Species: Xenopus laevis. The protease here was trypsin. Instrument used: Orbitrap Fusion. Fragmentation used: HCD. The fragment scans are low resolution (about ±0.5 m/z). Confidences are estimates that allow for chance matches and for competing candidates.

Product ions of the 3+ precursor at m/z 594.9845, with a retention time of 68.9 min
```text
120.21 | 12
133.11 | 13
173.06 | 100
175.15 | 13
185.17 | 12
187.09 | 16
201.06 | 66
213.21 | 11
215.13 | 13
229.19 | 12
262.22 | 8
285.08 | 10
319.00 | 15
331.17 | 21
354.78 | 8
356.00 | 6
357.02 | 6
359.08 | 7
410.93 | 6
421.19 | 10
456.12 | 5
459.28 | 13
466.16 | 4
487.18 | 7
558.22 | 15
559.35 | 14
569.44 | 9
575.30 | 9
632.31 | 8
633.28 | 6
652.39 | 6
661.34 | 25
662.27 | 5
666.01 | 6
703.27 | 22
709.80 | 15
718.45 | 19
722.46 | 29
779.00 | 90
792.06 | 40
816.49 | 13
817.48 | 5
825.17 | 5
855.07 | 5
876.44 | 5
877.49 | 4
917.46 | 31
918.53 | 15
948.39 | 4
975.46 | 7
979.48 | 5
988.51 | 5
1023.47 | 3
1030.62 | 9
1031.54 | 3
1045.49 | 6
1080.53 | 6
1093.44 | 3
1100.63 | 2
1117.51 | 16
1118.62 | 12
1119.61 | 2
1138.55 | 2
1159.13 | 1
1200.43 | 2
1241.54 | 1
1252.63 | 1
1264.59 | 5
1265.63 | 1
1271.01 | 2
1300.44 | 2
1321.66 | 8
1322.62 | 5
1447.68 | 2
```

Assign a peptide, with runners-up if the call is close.
SIFNGFSITIKEDGVR
Confidence: 0.99

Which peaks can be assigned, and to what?
175.15 [y1 +R] | 331.17 [y3 +GV] | 575.30 [y5 +ED] | 703.27 [y6 +K] | 816.49 [y7 +I] | 917.46 [y8 +T] | 459.28 [y8 2+] | 1030.62 [y9 +I] | 1117.51 [y10 +S] | 1264.59 [y11 +F] | 1321.66 [y12 +G] | 661.34 [y12 2+] | 792.06 [y14 2+ +FN] | 201.06 [b2 +SI] | 1080.53 [b10] | 558.22 [y5-NH3] | 652.39 [y12-H2O 2+] | 173.06 [a2] | 709.80 [y13-NH3 2+ or y13-H2O 2+] | 120.21 [Imm-F] | 817.48 [y7 iso1] | 918.53 [y8 iso1] | 1031.54 [y9 iso1] | 1118.62 [y10 iso1] | 1265.63 [y11 iso1] | 1322.62 [y12 iso1]

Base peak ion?
It is a2 at m/z 173.06: the first 2 residues (SI), charge 1+, minus CO.

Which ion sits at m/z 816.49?
At m/z 816.49 the ion is y7, which denotes the last 7 residues (IKEDGVR), charge 1+.